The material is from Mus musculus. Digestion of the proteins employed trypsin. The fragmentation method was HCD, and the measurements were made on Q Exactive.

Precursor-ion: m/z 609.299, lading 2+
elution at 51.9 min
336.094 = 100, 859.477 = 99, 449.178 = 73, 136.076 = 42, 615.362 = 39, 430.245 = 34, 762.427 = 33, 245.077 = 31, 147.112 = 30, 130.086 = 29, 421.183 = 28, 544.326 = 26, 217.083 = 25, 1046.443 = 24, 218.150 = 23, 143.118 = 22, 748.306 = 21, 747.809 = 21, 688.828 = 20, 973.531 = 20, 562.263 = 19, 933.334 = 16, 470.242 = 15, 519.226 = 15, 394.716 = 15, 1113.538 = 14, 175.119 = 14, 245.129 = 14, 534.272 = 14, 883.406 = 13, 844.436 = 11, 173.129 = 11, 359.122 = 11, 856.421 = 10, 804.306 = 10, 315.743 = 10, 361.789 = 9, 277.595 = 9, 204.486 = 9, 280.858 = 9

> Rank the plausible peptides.
DENPFAQGALR (0.99)

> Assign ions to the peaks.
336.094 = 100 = none, 859.477 = 99 = y(8), 449.178 = 73 = none, 136.076 = 42 = none, 615.362 = 39 = y(6), 430.245 = 34 = y(8)^2, 762.427 = 33 = y(7), 245.077 = 31 = b(2), 147.112 = 30 = none, 130.086 = 29 = none, 421.183 = 28 = none, 544.326 = 26 = y(5), 217.083 = 25 = a(2), 1046.443 = 24 = none, 218.150 = 23 = none, 143.118 = 22 = none, 748.306 = 21 = none, 747.809 = 21 = none, 688.828 = 20 = none, 973.531 = 20 = y(9), 562.263 = 19 = none, 933.334 = 16 = none, 470.242 = 15 = none, 519.226 = 15 = none, 394.716 = 15 = none, 1113.538 = 14 = none, 175.119 = 14 = y(1), 245.129 = 14 = none, 534.272 = 14 = none, 883.406 = 13 = none, 844.436 = 11 = none, 173.129 = 11 = none, 359.122 = 11 = b(3), 856.421 = 10 = none, 804.306 = 10 = none, 315.743 = 10 = none, 361.789 = 9 = none, 277.595 = 9 = none, 204.486 = 9 = none, 280.858 = 9 = none